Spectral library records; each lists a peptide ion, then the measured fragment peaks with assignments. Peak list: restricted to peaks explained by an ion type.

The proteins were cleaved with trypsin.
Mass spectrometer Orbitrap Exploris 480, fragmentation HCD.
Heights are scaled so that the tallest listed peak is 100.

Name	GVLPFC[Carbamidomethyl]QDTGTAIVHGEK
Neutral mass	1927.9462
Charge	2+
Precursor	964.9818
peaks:
129.102|9 <a2>
147.113|5 <y1>
157.097|8 <b2>
217.133|6 <int(PF-28)>
245.128|5 <int(PF)>
270.181|6 <b3>
333.176|10 <y3>
405.158|6 <int(PFC[Carbamidomethyl])>
470.235|14 <y4>
569.304|9 <y5>
648.243|7 <int(PFC[Carbamidomethyl]QD)>
708.332|10 <y13^2>
781.867|4 <y14^2>
821.388|8 <y15-18^2>
821.885|9 <y15-17^2>
830.392|100 <y15^2>
886.936|24 <y16^2>
911.495|8 <y9>
955.972|4 <p-18^2>
1012.540|11 <y10>
1127.568|11 <y11>
1238.593|5 <y12-17>
1255.628|8 <y12>
1415.660|11 <y13>
1562.728|5 <y14>
1659.782|21 <y15>
Estimated confidence: 0.99

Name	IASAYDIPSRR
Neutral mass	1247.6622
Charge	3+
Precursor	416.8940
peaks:
131.081|7 <int(AS-28)>
136.076|15 <imm Y>
157.133|29 <a2>
159.076|7 <int(AS)>
175.119|26 <y1>
185.128|23 <b2>
258.156|11 <y4^2>
314.698|50 <y5^2>
437.164|6 <int(SAYD)>
453.744|12 <y7^2>
489.263|16 <y8^2>
498.278|11 <y4-17>
515.309|10 <y4>
532.777|99 <y9^2>
559.293|19 <y10-18^2>
568.296|100 <y10^2>
Estimated confidence: 0.99